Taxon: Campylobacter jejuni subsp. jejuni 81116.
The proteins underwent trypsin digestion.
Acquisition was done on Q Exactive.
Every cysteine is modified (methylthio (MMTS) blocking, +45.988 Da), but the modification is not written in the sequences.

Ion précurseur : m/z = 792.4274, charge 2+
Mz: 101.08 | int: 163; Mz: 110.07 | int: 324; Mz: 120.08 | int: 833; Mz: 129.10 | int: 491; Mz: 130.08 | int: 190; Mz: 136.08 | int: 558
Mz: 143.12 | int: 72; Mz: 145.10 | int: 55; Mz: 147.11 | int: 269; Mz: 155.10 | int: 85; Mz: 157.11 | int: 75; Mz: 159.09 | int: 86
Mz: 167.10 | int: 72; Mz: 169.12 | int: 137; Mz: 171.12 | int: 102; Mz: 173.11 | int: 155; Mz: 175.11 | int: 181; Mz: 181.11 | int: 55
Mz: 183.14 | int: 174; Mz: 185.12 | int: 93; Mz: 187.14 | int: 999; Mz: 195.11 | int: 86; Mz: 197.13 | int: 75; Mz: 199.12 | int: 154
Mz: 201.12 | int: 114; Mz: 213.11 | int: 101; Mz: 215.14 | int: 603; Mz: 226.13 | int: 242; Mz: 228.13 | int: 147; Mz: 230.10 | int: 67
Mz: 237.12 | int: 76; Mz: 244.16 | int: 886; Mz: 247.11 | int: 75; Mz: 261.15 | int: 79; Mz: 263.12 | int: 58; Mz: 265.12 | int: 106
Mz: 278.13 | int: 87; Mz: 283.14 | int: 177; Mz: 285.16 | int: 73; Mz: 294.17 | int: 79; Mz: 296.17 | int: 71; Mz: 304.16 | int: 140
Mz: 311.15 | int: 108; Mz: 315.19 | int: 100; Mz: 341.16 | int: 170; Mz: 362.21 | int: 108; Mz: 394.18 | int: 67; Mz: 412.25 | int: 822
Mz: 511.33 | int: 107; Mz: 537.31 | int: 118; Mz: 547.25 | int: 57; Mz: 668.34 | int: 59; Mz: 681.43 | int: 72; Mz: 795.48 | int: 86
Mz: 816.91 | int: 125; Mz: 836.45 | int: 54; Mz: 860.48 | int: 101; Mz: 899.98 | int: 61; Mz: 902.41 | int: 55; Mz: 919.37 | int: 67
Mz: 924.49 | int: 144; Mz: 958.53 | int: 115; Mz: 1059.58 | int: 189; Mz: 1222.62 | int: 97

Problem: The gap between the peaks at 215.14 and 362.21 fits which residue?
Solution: The gap is 147.07, which matches phenylalanine (F), residue mass 147.07.

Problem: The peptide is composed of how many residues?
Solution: 14 residues in total.

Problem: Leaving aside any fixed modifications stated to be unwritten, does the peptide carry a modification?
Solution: No modifications to list.

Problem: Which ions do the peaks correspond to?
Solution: 412.25: y4, 511.33: y5, 681.43: y7, 795.48: y8, 958.53: y9, 1059.58: y10, 215.14: b2, 362.21: b3, 197.13: b2-18, 187.14: a2, 285.16: int(NGL), 120.08: Imm-F, 136.08: Imm-Y

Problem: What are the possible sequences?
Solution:
#1 TLFYTYNGLVPAPK (almost certain)

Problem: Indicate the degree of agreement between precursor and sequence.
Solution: From the calculated m/z, 792.4270, an error of +0.5 ppm follows.

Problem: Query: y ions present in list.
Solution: y4, y5, y7, y8, y9 and y10.